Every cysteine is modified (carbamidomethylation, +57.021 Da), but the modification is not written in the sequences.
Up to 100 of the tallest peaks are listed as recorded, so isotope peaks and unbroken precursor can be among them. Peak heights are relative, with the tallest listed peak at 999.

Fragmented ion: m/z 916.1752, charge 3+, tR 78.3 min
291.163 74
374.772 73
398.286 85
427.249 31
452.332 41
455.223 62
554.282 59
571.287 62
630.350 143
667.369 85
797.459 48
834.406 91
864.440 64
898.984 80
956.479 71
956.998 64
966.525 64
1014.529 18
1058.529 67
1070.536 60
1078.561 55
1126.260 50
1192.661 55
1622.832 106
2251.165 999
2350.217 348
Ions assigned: y3 (291.16), y6 (630.35), y8 (864.44), y10 (1078.56), y18^2 (898.98), y19^2 (956.48), y22 (2251.17), y23 (2350.22), int(PEIDV) (554.28)
Match: GILIVPEIDVPGHGSAILTAYPEIGSK
Match probability: 90%
Modified residues: none
Molecular formula: C126H204N30O38
Matched intensity: 64%
Bonds covered: 8 of 26
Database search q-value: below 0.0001
Species: Flavobacterium johnsoniae

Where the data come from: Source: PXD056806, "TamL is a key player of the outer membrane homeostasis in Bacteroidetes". Sample: Flavobacterium johnsoniae. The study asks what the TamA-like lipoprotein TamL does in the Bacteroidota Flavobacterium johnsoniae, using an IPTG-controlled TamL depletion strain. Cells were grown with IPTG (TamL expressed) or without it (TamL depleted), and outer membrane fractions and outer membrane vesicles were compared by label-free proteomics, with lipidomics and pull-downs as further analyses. The digest was prepared with trypsin. The instrument used was timsTOF Pro.